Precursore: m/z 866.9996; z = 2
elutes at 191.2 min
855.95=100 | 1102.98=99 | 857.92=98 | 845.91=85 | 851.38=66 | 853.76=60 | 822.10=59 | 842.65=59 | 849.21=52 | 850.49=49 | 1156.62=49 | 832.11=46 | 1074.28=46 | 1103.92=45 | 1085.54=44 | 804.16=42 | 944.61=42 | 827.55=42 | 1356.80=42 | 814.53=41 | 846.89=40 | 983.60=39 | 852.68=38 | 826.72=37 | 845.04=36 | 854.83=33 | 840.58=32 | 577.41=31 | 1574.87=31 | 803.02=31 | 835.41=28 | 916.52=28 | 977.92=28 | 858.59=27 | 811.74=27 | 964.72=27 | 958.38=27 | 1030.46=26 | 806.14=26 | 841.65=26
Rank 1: [+229.1629]-FSLAGATNLNGGLLR - 60%
Fragment assignments:
ion	m/z
precursor-H2O++	857.92
y12	1156.62
y11	1085.54
y14	1356.80
b3	577.41

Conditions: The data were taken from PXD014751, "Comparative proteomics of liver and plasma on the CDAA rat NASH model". organism=Rattus norvegicus. Conditions of this sample: strain: Han Wistar (RjHan:WI); time: 12 weeks on diet; diet: CDAA and CSAA animals mixed in one TMT plex. Digestion protease: trypsin. The peptide ions were fragmented by CID; the mass spectrometer was Orbitrap Fusion Lumos. Low-resolution MS/MS; allow 0.5 m/z on fragment masses.